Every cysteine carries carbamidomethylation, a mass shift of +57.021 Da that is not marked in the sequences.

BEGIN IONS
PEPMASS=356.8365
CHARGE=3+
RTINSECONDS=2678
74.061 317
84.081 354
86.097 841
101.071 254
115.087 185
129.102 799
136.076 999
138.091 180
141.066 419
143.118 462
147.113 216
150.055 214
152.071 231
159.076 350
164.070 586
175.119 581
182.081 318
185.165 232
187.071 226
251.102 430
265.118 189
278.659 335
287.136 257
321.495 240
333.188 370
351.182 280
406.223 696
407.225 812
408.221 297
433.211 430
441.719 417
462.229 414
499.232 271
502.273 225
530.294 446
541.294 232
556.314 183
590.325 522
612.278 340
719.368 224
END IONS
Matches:
  ADYEKETGR	0.99
Modifications: none
Molecular formula: C44H69N13O18
Explained intensity: 35%
Backbone bonds with an ion: 7 of 8
Measured neutral mass: 1067.488 Da
Assigned peaks: immonium T = 74.061 | immonium K-NH3 = 84.081 | immonium Y = 136.076 | a2 = 159.076 | y1 = 175.119 | b2 = 187.071 | y3 = 333.188 | y6-H2O²⁺ = 351.182 | y7²⁺ = 441.719 | y4 = 462.229 | y8²⁺ = 499.232 | y5 = 590.325 | y6 = 719.368

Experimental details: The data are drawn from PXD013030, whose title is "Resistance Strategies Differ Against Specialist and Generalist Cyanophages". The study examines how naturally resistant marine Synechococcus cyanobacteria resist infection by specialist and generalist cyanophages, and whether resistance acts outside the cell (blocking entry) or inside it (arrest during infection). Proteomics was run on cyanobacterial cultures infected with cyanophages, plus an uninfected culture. Conditions of this sample: organism: Synechococcus; treatment: cyanophage infection. The digesting enzyme was trypsin. Fragmentation: HCD; instrument: Q Exactive.